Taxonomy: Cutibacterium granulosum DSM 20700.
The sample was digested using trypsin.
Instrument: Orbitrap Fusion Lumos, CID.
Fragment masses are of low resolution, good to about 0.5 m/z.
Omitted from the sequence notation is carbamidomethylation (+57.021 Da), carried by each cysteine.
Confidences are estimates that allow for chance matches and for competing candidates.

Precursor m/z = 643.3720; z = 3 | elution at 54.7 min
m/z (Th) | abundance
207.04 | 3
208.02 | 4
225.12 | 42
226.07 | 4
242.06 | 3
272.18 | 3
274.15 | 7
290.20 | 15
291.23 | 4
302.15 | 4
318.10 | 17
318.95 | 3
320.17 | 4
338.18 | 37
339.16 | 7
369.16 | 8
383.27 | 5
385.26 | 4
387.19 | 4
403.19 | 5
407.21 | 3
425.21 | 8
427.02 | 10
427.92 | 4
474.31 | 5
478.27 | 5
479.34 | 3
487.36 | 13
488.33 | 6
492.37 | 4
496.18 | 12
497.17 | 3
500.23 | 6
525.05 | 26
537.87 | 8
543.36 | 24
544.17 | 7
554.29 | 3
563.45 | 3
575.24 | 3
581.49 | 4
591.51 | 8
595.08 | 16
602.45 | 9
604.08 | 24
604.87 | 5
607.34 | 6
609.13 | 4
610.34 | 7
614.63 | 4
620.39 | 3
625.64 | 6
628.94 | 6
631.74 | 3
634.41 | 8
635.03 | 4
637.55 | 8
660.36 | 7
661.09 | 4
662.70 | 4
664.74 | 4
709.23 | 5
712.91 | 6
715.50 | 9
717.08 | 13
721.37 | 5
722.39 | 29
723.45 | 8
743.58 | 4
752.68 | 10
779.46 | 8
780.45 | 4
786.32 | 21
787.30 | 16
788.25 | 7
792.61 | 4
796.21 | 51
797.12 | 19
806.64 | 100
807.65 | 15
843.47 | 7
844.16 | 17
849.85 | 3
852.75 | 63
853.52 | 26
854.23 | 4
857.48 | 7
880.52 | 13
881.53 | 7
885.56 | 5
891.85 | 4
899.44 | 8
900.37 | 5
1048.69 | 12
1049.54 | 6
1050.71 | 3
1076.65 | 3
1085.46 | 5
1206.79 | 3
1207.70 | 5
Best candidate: SHISALLGTPVHLDLQVK
Posterior probability: 99%
PTMs: none | Error: +2.6 ppm | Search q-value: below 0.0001 | Protein: GTPase Era (era, U1GP68) | Taxon: Cutibacterium granulosum
Peak labels: 487.36 = y4, 602.45 = y5, 715.50 = y6, 427.02 = y7^2+, 1048.69 = y9, 525.05 = y9^2+, 1206.79 = y11, 604.08 = y11^2+, 660.36 = y12^2+, 717.08 = y13^2+, 752.68 = y14^2+, 796.21 = y15^2+, 852.75 = y16^2+, 225.12 = b2, 338.18 = b3, 425.21 = b4, 496.18 = b5, 722.39 = b7, 779.46 = b8, 880.52 = b9, 1076.65 = b11, 607.34 = b12^2+, 721.37 = b14^2+, 320.17 = b3-H2O, 407.21 = b4-H2O, 595.08 = y11-H2O^2+ or b17^3+, 497.17 = b5 iso1, 723.45 = b7 iso1, 780.45 = b8 iso1, 881.53 = b9 iso1, 1049.54 = y9 iso1